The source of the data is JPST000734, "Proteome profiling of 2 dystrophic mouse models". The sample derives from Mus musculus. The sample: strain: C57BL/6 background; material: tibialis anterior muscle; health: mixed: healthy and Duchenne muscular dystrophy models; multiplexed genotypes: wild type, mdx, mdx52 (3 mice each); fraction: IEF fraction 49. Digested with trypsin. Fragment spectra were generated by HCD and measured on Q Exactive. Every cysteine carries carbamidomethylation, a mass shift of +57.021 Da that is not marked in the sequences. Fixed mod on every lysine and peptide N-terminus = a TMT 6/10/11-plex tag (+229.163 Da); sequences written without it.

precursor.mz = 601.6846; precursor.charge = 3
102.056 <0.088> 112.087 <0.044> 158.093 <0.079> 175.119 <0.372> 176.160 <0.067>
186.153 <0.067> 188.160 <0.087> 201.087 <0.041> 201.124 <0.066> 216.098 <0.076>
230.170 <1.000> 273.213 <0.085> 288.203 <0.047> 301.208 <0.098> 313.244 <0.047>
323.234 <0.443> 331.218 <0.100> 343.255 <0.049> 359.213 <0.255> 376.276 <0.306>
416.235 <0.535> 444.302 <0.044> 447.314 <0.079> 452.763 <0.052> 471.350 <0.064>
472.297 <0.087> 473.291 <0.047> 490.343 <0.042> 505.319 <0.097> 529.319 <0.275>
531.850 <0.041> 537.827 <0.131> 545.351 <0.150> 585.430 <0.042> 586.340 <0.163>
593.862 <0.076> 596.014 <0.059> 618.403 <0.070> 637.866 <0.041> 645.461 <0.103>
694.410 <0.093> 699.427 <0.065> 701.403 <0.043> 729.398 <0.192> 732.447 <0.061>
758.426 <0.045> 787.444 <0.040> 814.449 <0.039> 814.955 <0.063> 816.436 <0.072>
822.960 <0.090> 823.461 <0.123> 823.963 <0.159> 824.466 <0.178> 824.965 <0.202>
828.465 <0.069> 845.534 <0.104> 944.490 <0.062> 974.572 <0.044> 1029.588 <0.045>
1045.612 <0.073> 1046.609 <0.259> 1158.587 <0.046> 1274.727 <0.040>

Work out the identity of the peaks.
175.119 (y1), 288.203 (y2), 645.461 (y3), 323.234 (y3^2), 537.827 (y7^2), 1274.727 (y9), 637.866 (y9^2), 694.410 (y10^2), 301.208 (b1), 416.235 (b2), 529.319 (b3), 729.398 (b5), 816.436 (b6), 944.490 (b7), 1158.587 (b9), 758.426 (b10^2), 158.093 (y1-NH3), 273.213 (a1), 701.403 (a5), 596.014 (precursor-NH3^3), 102.056 (imm. E), 112.087 (imm. R-NH3), 230.170 (tag ion)

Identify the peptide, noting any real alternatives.
ADIAESQVN(+0.98)KLR (99%)

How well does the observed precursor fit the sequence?
The theoretical value, m/z 601.6841, yields a relative error of +0.9 ppm.

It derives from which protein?
Myosin-2 (Myh2, G3UW82), residues 1917 to 1928; number of other genes with the same peptide: 7.

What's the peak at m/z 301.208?
mz=301.208; ion=b1; description=the first residue (A), charge 1+

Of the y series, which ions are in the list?
y1, y2, y3, y7, y9 and y10.